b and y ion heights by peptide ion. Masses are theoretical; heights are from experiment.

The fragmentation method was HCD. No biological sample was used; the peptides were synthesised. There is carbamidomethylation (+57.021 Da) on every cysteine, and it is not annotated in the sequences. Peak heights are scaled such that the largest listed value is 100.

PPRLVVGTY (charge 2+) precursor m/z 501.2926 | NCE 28
182.081 100 (y1), 282.187 12 (b5²⁺), 283.129 43 (y2), 331.721 26 (b6²⁺), 340.150 13 (y3), 351.214 5 (b3), 360.232 13 (b7²⁺), 410.756 49 (b8²⁺),
439.219 6 (y4), 452.766 7 (y8²⁺), 464.298 4 (b4), 563.366 43 (b5), 662.435 68 (b6), 719.456 79 (b7), 807.472 6 (y7), 820.504 68 (b8),
904.525 91 (y8)

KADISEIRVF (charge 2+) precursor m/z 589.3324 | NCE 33
166.086 12 (y1), 200.139 13 (b2), 315.166 22 (b3), 421.256 8 (y3), 428.250 9 (b4), 457.259 13 (b8²⁺), 506.793 4 (b9²⁺), 534.340 36 (y4),
644.325 5 (b6), 663.382 14 (y5), 750.414 92 (y6), 863.499 56 (y7), 978.525 95 (y8), 1049.563 100 (y9)

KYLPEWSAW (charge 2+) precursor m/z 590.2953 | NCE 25
205.097 90 (y1), 276.134 34 (y2), 292.166 5 (b2), 363.166 6 (y3), 405.250 56 (b3), 452.732 2 (b7²⁺), 488.250 2 (b8²⁺), 502.302 2 (b4),
549.246 8 (y4), 631.345 13 (b5), 678.288 1 (y5), 775.341 68 (y6), 817.424 23 (b6), 888.425 6 (y7), 904.456 36 (b7), 975.493 100 (b8)